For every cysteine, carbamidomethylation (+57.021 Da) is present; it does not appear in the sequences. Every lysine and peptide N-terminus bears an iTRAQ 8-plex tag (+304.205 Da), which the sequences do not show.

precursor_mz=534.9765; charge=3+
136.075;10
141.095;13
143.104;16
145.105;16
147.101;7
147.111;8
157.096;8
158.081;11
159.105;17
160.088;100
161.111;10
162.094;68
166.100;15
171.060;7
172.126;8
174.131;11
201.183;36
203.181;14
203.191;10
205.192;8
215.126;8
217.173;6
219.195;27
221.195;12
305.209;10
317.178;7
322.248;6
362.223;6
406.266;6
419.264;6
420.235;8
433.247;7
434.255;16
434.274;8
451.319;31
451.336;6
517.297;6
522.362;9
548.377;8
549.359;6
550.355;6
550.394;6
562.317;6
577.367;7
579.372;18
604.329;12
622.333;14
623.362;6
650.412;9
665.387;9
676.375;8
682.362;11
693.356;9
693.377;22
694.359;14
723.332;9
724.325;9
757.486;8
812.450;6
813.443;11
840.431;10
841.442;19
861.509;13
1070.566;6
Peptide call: ETSAFIAGAK [firm, 99%]
Modified residues: only the fixed ones; Calculated mass: 1601.9238 Da; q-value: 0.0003; Source protein: Activating signal cointegrator 1 complex subunit 3 (Ascc3, E9PZJ8); Measured neutral mass: 1601.908 Da; Order not shown by the fragments: T2-S3
Peak identities:
451.319 y(1)
693.377 b(4)
579.372 y(3)
434.255 b(1)
622.333 b(3)
604.329 b(3)-H2O
840.431 b(5)
522.362 y(2)
650.412 y(4)
406.266 a(1)
517.297 b(2)-H2O
812.450 a(5)

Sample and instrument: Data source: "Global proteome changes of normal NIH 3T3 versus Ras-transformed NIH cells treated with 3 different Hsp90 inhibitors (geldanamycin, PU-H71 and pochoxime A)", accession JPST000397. Sample origin: Mus musculus. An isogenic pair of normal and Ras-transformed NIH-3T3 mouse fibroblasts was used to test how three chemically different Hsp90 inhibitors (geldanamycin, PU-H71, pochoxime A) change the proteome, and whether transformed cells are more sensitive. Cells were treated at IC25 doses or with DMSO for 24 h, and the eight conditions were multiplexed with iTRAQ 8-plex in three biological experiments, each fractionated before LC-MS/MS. Sample conditions: material: cultured fibroblast cells; time: 24 h treatment; medium: DMEM with 10% fetal bovine serum; mixed in run: normal NIH-3T3 and Ras-transformed NIH-3T3 cells treated with vehicle (DMSO), geldanamycin, PU-H71 or pochoxime A. Digestion protease: trypsin. The instrument in this experiment was TripleTOF 5600.